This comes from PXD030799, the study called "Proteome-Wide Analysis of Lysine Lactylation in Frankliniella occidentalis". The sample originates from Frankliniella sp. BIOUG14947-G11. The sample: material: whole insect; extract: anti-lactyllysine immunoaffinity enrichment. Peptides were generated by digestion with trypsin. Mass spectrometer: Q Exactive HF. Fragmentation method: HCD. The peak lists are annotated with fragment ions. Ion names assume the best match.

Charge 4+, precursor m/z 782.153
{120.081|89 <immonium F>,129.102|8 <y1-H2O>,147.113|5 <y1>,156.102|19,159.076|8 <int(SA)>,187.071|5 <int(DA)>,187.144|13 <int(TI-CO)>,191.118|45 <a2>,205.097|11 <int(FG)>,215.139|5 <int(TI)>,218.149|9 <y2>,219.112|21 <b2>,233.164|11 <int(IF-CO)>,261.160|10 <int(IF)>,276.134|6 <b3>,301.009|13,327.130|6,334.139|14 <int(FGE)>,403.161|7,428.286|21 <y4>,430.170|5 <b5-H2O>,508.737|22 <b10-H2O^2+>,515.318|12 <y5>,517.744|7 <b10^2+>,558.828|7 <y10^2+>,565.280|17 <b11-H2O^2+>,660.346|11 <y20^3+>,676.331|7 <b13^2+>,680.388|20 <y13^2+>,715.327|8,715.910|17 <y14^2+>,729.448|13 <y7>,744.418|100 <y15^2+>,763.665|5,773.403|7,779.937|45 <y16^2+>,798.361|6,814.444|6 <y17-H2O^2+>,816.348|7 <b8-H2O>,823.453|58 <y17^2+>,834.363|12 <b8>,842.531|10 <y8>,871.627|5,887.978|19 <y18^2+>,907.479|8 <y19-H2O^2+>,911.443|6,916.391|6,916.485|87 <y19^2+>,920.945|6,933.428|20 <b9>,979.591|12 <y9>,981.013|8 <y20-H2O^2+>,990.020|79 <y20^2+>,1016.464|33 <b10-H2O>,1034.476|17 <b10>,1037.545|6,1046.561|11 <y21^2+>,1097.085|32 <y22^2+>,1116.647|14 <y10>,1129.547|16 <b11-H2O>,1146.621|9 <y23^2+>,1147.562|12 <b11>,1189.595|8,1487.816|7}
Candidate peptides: {"AFGGDADK(+72.02)VTIFGESAGAGSVHHLTISPLAK": "very likely, 85%"}
Mods: lactylation on K8; Theoretical neutral mass: 3124.5829 Da; Share of listed intensity explained: 90%; Bond coverage: 21 of 30; Protein match: Carboxylic ester hydrolase (LOC113211352, A0A6J1SW47); Protein positions: 192-222; Observed mass: 3124.583 Da